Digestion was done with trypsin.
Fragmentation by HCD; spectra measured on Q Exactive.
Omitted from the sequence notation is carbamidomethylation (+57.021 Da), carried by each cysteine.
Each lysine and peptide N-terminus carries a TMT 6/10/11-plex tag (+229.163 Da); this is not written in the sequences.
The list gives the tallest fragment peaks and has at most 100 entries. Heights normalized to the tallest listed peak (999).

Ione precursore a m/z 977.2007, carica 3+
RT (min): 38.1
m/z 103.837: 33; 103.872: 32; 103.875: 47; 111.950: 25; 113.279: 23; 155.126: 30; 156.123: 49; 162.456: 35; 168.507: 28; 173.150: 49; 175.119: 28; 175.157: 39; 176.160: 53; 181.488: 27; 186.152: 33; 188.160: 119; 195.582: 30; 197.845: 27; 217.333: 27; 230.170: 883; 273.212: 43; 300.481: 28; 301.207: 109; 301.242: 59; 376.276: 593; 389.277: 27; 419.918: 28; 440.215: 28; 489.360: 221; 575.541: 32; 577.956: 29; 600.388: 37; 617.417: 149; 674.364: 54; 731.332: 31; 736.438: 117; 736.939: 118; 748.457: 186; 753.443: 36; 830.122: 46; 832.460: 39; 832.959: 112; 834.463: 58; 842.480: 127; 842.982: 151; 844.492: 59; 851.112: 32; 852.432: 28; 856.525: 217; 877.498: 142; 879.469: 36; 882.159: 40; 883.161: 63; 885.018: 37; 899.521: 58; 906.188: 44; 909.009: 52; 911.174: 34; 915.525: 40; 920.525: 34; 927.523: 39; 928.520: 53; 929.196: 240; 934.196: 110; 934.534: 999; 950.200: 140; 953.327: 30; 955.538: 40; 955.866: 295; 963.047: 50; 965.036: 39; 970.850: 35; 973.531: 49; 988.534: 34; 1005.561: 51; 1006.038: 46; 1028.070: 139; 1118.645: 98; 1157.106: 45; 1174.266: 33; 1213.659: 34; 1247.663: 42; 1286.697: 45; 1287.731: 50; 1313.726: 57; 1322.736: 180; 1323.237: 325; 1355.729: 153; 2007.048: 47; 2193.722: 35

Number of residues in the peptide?
16 residues long.

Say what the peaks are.
y1+ 376.276, y2+ 489.360, y3+ 617.417, y4+ 748.457, y5+ 877.498, y6+ 1005.561, y7+ 1118.645, b1+ 301.207, b4+ 920.525, b13++ 1157.106, y3-NH3+ 600.388, y6-NH3+ 988.534, b4-CH4SO+ 856.525, b8-H2O++ 832.959, a1+ 273.212, precursor-CH4SO+++ 955.866, cleaved tag 230.170

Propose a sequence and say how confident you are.
AM[Oxidation]KDEEKM[Oxidation]ELQEMQLK
Estimated confidence: very high

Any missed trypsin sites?
Missed sites: 2, after K3 and K7.

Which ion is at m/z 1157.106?
m/z: 1157.106 | Ion: b13++ | Description: the first 13 residues (AMKDEEKMELQEM), charge 2+